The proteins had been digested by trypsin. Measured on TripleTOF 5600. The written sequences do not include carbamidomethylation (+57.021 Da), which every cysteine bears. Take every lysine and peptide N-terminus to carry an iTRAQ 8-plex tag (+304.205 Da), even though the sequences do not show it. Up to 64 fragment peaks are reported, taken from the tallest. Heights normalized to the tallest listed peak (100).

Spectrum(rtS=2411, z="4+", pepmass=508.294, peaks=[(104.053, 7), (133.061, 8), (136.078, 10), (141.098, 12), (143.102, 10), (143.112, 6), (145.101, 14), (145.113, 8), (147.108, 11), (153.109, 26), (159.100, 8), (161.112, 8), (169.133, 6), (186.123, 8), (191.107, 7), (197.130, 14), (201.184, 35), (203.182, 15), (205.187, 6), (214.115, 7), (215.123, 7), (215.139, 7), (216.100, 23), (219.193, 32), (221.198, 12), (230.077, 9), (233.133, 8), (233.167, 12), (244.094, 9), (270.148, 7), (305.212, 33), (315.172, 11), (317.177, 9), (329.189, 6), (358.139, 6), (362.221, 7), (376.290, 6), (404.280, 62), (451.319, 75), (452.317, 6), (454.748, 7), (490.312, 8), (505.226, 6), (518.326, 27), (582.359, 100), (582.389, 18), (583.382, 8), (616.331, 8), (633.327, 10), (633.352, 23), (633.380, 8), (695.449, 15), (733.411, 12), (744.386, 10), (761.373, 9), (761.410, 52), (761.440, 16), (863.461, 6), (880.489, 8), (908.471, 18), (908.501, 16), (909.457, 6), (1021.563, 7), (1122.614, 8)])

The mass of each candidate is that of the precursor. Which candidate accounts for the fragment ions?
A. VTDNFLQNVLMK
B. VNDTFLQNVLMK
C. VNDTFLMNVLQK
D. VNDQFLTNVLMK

D fits best. The matched b and y ions number 5 for A, 7 for B, 4 for C and 10 for D.

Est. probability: 0.99
Peak labels:
451.319 → y1
582.359 → y2
695.449 → y3
404.280 → b1
518.326 → b2
633.352 → b3
761.410 → b4
908.471 → b5
1021.563 → b6
1122.614 → b7
616.331 → b3-NH3
744.386 → b4-NH3
376.290 → a1
733.411 → a4
880.489 → a5
197.130 → internal-LT-H2O
215.139 → internal-LT
216.100 → internal-TN
230.077 → internal-ND
244.094 → internal-DQ
358.139 → internal-NDQ
104.053 → imm. M
305.212 → cleaved tag